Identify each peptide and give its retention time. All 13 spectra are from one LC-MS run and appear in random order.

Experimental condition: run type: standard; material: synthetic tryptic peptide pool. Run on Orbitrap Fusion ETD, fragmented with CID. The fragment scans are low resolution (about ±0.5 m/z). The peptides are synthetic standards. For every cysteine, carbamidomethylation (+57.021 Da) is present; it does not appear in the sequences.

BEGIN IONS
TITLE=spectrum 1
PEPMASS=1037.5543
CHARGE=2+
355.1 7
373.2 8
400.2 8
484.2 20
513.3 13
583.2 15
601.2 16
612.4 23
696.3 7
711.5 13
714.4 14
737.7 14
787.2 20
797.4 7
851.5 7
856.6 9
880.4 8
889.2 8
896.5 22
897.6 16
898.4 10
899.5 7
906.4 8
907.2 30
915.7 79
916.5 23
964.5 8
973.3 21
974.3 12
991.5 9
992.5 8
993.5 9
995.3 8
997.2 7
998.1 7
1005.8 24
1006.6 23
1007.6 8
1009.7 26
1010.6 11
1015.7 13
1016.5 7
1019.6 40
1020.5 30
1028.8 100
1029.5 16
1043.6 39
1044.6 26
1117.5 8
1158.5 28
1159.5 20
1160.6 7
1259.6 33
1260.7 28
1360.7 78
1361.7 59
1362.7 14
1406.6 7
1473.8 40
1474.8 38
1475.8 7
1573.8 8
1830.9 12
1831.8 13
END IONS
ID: EDQEVITTDFGQVVLRPK
P(correct): 90%
Annotation: 355.1 b3-18, 373.2 b3, 400.2 y3, 484.2 b4-18, 513.3 y4, 583.2 b5-18, 601.2 b5, 612.4 y5, 696.3 b6-18, 711.5 y6, 714.4 b6, 737.7 y13(2+), 787.2 y14(2+), 797.4 b7-18, 851.5 y15(2+), 896.5 y8, 897.6 y8 isotope, 915.7 y16(2+), 1028.8 prec-18(2+), 1029.5 prec-17(2+), 1043.6 y9, 1044.6 y9 isotope, 1158.5 y10, 1159.5 y10 isotope, 1259.6 y11, 1260.7 y11 isotope, 1360.7 y12, 1361.7 y12 isotope, 1473.8 y13, 1474.8 y13 isotope, 1830.9 b16, 1831.8 b16 isotope
Elution time: 40.6 minutes

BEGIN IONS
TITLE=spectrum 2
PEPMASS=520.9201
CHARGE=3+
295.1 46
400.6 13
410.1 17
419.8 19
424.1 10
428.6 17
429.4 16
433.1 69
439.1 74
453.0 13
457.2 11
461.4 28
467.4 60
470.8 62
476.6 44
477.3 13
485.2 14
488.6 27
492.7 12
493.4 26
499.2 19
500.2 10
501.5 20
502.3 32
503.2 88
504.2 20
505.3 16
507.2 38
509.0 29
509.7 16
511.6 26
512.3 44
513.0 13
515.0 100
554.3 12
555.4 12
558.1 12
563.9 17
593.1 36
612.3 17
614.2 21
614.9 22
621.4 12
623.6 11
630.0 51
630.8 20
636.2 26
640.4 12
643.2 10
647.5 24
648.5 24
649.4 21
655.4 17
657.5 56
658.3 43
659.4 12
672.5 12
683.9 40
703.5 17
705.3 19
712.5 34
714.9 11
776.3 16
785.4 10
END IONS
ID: HNIYEKAFSHSLD
P(correct): 99%
Annotation: 439.1 b11(3+), 453.0 y8(2+), 502.3 b8(2+), 515.0 prec-18(3+), 558.1 y5, 614.2 b10(2+), 655.4 y11(2+), 705.3 y6, 712.5 y12(2+), 776.3 y7, 785.4 b6
Elution time: 27.2 minutes

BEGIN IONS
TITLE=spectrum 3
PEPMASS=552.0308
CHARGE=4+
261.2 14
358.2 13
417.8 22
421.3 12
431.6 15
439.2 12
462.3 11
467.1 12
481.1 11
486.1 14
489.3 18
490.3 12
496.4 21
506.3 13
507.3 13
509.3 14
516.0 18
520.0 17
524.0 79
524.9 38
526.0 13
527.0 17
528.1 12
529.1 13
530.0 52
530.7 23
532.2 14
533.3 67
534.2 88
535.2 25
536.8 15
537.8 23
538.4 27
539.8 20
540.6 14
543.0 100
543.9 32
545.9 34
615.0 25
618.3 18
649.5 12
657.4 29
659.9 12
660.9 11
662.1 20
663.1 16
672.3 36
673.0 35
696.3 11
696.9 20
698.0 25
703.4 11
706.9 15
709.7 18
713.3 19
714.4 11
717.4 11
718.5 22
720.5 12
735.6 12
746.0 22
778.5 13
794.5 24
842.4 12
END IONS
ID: VKCTEPFDSEQNLFLHIK
P(correct): 99%
Annotation: 489.3 b4 or b8(2+), 530.0 y13(3+), 615.0 y10(2+), 618.3 b5, 657.4 y5, 672.3 y11(2+), 718.5 b12(2+), 746.0 y12(2+), 794.5 y13(2+)
Elution time: 39.0 minutes

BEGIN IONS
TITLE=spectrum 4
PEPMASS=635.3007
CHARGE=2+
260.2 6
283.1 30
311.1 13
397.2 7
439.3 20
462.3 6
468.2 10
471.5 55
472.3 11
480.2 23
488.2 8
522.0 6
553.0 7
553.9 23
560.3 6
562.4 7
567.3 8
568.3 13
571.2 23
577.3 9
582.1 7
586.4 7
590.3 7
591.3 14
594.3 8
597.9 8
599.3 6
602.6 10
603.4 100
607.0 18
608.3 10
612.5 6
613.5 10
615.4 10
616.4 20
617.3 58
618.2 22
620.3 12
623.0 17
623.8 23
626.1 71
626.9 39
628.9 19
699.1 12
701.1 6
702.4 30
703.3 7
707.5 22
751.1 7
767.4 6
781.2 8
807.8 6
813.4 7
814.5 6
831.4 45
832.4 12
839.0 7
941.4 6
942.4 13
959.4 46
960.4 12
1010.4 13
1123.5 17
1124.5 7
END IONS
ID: YFQESM(+15.99)AHLK
P(correct): 99%
Annotation: 260.2 y2, 283.1 a2, 311.1 b2, 397.2 y3, 439.3 b3, 468.2 y4, 480.2 y8(2+), 553.9 y9(2+), 568.3 b4, 615.4 y5, 626.1 prec-18(2+), 702.4 y6, 703.3 y6 isotope, 813.4 y7-18, 831.4 y7, 832.4 y7 isotope, 941.4 y8-18, 942.4 y8-17, 959.4 y8, 960.4 y8 isotope, 1010.4 b8, 1123.5 b9, 1124.5 b9 isotope
Elution time: 19.9 minutes

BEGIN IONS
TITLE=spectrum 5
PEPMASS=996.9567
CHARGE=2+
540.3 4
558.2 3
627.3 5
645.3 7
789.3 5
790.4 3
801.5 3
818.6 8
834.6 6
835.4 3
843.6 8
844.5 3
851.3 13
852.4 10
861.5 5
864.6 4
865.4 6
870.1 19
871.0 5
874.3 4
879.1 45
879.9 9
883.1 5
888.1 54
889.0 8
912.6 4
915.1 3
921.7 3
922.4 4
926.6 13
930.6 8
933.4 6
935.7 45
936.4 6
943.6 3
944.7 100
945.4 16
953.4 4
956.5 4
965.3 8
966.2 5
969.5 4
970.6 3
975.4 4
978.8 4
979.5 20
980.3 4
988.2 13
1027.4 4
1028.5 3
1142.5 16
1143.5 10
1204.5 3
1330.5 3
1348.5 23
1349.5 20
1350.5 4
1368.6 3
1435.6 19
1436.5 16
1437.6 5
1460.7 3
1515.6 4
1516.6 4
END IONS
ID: DLESLSPREDPEM(+15.99)STALS
P(correct): 99%
Annotation: 540.3 b5-18, 558.2 b5, 627.3 b6-18, 645.3 b6, 851.3 y8, 888.1 b16(2+), 930.6 y17-18(2+), 944.7 b17(2+), 988.2 prec-18(2+), 1027.4 b9, 1028.5 b9 isotope, 1142.5 b10, 1143.5 b10 isotope, 1330.5 y12-18, 1348.5 y12, 1349.5 y12 isotope, 1368.6 b12, 1435.6 y13, 1436.5 y13 isotope, 1515.6 b13, 1516.6 b13 isotope
Elution time: 34.6 minutes

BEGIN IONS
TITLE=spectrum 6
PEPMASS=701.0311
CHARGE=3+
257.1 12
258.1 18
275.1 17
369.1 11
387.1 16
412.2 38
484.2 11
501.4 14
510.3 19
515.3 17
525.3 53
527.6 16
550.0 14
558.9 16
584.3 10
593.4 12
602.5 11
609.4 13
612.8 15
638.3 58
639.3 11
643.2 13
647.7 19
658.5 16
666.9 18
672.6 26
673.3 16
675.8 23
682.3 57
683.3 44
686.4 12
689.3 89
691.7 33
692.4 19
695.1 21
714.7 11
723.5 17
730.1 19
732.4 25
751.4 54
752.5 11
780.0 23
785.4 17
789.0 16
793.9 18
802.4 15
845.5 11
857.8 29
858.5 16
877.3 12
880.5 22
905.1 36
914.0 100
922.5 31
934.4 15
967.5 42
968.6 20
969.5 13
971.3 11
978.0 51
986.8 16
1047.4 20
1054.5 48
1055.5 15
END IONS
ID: PECKQSFGLSSELLLHQK
P(correct): 98%
Annotation: 257.1 y2-18, 258.1 y2-17 or b4(2+), 275.1 y2, 369.1 b3-18, 387.1 b3, 412.2 y3, 484.2 y8(2+), 515.3 b9-18(2+) or b4, 525.3 y4, 584.3 y10(2+), 612.8 y11(2+), 638.3 y5, 639.3 y5 isotope, 643.2 b5, 666.9 b12-18(2+), 675.8 b12(2+), 686.4 y12(2+), 695.1 prec-18(3+), 730.1 y13(2+), 732.4 b13(2+), 751.4 y6, 752.5 y6 isotope, 780.0 b14-18(2+), 789.0 b14(2+), 793.9 y14(2+), 845.5 b15(2+), 877.3 b7, 880.5 y7, 905.1 b16-18(2+), 914.0 b16(2+), 934.4 b8, 967.5 y8, 968.6 y8 isotope, 978.0 b17(2+), 1047.4 b9, 1054.5 y9, 1055.5 y9 isotope
Elution time: 34.7 minutes

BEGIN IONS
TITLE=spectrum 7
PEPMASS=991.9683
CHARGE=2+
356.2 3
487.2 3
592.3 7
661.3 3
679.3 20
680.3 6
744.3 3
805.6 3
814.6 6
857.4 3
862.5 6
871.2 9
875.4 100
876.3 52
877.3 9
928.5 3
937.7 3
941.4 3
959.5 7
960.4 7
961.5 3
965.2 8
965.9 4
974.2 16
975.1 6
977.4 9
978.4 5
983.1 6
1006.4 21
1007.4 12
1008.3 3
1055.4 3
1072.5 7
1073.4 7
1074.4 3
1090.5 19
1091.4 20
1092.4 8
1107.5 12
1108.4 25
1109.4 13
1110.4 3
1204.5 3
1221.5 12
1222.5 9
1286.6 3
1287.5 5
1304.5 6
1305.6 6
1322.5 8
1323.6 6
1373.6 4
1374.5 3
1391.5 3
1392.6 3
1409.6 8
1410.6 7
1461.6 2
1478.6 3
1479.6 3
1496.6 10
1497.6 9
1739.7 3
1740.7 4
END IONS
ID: IEIMSSTNTMPVSSCTPK
P(correct): 99%
Annotation: 356.2 b3, 487.2 b4, 592.3 y5, 679.3 y6, 680.3 y6 isotope, 744.3 b7-18, 857.4 y8-18, 871.2 y16(2+), 875.4 y8, 959.5 b9-18, 977.4 b9, 978.4 b9 isotope, 1006.4 y9, 1007.4 y9 isotope, 1090.5 b10-18 or y10-17, 1091.4 b10-17, 1092.4 b10-17 isotope, 1107.5 y10, 1108.4 b10, 1109.4 b10 isotope, 1204.5 y11-17, 1221.5 y11, 1222.5 y11 isotope, 1286.6 b12-18, 1287.5 b12-17, 1305.6 y12-17, 1322.5 y12, 1323.6 y12 isotope, 1373.6 b13-18, 1392.6 y13-17, 1409.6 y13, 1410.6 y13 isotope, 1461.6 b14-17, 1479.6 y14-17, 1496.6 y14, 1497.6 y14 isotope, 1739.7 b16, 1740.7 y16
Elution time: 34.0 minutes

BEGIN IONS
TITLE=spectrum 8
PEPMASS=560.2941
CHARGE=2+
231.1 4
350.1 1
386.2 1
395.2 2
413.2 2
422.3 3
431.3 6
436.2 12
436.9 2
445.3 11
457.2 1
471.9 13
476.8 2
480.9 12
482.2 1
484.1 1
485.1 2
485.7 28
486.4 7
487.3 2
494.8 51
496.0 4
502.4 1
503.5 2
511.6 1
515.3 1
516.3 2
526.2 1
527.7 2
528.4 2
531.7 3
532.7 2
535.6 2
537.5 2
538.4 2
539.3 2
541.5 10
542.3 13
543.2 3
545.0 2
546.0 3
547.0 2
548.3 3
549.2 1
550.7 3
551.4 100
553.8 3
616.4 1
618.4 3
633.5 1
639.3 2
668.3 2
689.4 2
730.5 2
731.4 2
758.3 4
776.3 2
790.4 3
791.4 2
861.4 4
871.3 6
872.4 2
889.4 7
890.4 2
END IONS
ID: EEATAHHLVL
P(correct): 99%
Annotation: 436.2 b8-18(2+), 445.3 b8(2+), 485.7 b9-18(2+), 494.8 b9(2+), 551.4 prec-18(2+), 618.4 y5, 689.4 y6, 758.3 b7-18, 776.3 b7, 790.4 y7, 791.4 y7 isotope, 861.4 y8, 871.3 b8-18, 872.4 b8-18 isotope, 889.4 b8, 890.4 b8 isotope
Elution time: 26.6 minutes

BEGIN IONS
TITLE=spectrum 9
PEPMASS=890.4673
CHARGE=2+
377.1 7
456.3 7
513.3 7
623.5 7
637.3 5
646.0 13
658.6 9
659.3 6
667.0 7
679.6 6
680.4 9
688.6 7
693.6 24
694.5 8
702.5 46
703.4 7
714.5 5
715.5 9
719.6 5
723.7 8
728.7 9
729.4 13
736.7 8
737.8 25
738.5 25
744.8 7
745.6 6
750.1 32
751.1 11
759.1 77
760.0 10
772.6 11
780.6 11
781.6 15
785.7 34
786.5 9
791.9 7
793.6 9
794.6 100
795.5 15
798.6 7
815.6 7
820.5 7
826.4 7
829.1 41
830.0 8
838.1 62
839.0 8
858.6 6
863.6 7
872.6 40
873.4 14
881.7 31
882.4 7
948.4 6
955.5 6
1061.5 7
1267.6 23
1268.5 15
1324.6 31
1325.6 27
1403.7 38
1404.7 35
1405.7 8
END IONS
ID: LASALGPSQEQHAILASS
P(correct): 99%
Annotation: 377.1 y4, 456.3 b5, 513.3 b6, 646.0 b13(2+), 680.4 y7-18 or b8-17, 702.5 b14(2+), 719.6 y14(2+), 759.1 b15(2+), 794.6 b16(2+), 798.6 y16(2+), 826.4 y8, 838.1 b17(2+), 881.7 prec-18(2+), 955.5 y9, 1267.6 y12, 1268.5 y12 isotope, 1324.6 y13, 1325.6 y13 isotope, 1403.7 b14, 1404.7 b14 isotope
Elution time: 33.5 minutes

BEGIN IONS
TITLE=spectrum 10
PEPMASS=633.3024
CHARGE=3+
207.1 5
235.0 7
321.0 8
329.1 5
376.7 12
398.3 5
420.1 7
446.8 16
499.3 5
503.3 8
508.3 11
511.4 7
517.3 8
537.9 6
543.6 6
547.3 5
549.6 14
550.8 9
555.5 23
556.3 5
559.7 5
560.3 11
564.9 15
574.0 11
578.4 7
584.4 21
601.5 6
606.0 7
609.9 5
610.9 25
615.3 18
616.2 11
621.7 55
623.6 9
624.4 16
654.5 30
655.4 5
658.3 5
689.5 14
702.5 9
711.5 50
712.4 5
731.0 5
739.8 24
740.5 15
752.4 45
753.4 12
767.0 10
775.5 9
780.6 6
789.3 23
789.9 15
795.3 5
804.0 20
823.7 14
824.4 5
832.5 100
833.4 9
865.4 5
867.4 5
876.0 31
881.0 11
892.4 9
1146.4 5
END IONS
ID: FSGGQNSTNLPHGHSTTR
P(correct): 99%
Annotation: 207.1 a2, 235.0 b2, 398.3 y7(2+), 446.8 y8(2+), 503.3 y9(2+), 555.5 y16(3+), 560.3 y10(2+), 584.4 y17(3+) or y5-17, 601.5 y5, 610.9 y11(2+), 654.5 y12(2+), 658.3 y6, 702.5 y13-18(2+), 711.5 y13(2+), 752.4 b15-18(2+), 775.5 y14(2+), 804.0 y15(2+), 832.5 y16(2+), 876.0 y17(2+), 892.4 y8
Elution time: 13.5 minutes

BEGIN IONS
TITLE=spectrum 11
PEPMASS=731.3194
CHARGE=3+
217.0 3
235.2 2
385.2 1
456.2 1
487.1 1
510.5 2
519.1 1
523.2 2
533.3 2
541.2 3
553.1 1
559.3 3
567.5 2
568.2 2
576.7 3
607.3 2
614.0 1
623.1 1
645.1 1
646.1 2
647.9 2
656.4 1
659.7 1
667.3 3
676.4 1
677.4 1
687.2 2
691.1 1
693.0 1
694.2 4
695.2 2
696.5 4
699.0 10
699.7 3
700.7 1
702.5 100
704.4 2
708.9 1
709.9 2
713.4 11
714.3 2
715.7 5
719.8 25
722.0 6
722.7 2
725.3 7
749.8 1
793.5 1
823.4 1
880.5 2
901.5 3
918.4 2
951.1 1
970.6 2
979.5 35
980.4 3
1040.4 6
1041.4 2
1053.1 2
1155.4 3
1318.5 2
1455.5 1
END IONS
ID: PHGVSMKHYDCGESGNNFR
P(correct): 99%
Annotation: 217.0 b2-18, 576.7 b10(2+), 694.2 y6, 695.2 y6 isotope, 699.0 y18(3+), 725.3 prec-18(3+), 901.5 y15(2+), 979.5 y17(2+), 1040.4 y9, 1041.4 y9 isotope, 1155.4 y10, 1318.5 y11
Elution time: 17.4 minutes

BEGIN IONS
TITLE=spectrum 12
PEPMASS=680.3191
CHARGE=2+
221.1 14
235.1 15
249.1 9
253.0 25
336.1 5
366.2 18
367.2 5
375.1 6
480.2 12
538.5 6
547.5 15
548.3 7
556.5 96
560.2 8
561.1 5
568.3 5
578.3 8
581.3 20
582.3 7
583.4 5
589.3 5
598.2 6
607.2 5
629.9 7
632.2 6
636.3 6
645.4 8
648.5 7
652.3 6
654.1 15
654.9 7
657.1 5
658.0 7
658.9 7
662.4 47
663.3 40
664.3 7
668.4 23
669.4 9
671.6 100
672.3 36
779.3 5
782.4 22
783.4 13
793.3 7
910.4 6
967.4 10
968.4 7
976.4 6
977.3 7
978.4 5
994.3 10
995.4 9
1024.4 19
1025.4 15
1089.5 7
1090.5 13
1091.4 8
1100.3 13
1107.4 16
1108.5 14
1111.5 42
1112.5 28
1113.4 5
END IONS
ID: TFSGGQNSTNLPH
P(correct): 99%
Annotation: 221.1 a2, 235.1 y2-18, 249.1 b2, 253.0 y2, 336.1 b3, 366.2 y3, 367.2 y3 isotope, 375.1 b4-18, 480.2 y4, 556.5 y11(2+), 560.2 b6-18, 578.3 b6, 581.3 y5, 582.3 y5 isotope, 668.4 y6, 669.4 y6 isotope, 671.6 prec-18(2+), 779.3 b8, 782.4 y7, 783.4 y7 isotope, 910.4 y8, 967.4 y9, 968.4 y9 isotope, 976.4 b10-18, 977.3 b10-17, 978.4 b10-17 isotope, 994.3 b10, 1024.4 y10, 1025.4 y10 isotope, 1089.5 b11-18, 1090.5 b11-17, 1091.4 b11-17 isotope, 1107.4 b11, 1108.5 b11 isotope, 1111.5 y11, 1112.5 y11 isotope
Elution time: 22.2 minutes

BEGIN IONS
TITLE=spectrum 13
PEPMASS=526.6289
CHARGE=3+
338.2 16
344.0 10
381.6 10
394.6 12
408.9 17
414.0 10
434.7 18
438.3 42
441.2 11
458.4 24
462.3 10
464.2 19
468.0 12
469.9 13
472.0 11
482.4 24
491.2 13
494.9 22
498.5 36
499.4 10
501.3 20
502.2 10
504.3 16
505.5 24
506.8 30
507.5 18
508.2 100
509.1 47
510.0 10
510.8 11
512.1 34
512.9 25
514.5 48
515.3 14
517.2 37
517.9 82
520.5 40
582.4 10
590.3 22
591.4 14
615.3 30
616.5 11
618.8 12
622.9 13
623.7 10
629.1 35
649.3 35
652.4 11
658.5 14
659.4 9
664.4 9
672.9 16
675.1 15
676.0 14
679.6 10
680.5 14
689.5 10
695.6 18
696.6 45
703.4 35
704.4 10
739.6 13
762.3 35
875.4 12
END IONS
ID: GQKYLIIM(+15.99)NPGISK
P(correct): 99%
Annotation: 381.6 y7(2+), 408.9 b7(2+), 438.3 y8(2+), 482.4 b8(2+), 494.9 y9(2+), 501.3 y5, 590.3 b5, 615.3 y6, 672.9 b12(2+), 703.4 b6, 704.4 b6 isotope, 762.3 y7, 875.4 y8
Elution time: 31.0 minutes